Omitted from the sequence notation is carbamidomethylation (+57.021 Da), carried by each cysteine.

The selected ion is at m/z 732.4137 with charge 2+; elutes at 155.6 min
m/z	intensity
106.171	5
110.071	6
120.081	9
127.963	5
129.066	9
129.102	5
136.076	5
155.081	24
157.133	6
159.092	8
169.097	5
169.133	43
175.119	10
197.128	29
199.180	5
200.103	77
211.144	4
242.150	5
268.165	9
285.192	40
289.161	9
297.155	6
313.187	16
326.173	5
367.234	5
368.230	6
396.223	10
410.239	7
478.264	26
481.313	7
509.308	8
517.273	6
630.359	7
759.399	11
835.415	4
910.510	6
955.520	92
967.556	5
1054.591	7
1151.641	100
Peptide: AGALPVPVEIVENR (high)
Monoisotopic mass: 1462.8144 Da
Share of listed intensity explained: 80%
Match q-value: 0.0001
Precursor neutral mass: 1462.813 Da
Explained peaks: 129.066 = b2 | 169.133 = int. PV-CO | 175.119 = y1 | 197.128 = int. PV | 200.103 = b3 | 211.144 = int. LP | 242.150 = int. GAL | 285.192 = a4 | 289.161 = y2 | 313.187 = b4 | 326.173 = int. PVE | 410.239 = b5 | 478.264 = y8²⁺ | 481.313 = a6 | 509.308 = b6 | 517.273 = y4 | 630.359 = y5 | 759.399 = y6 | 955.520 = y8 | 1054.591 = y9 | 1151.641 = y10

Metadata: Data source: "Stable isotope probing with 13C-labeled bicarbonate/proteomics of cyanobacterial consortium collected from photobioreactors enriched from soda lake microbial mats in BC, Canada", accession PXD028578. Experimental condition: organism: cyanobacterial consortium (Candidatus Phormidium alkaliphilum with heterotrophic bacteria); material: cell pellet; treatment: 13C-bicarbonate (2% 13C); setting: stirred photobioreactor, 16:8 h light:dark. The enzyme used for digestion was trypsin. MS2 spectra: HCD, acquired on Q Exactive.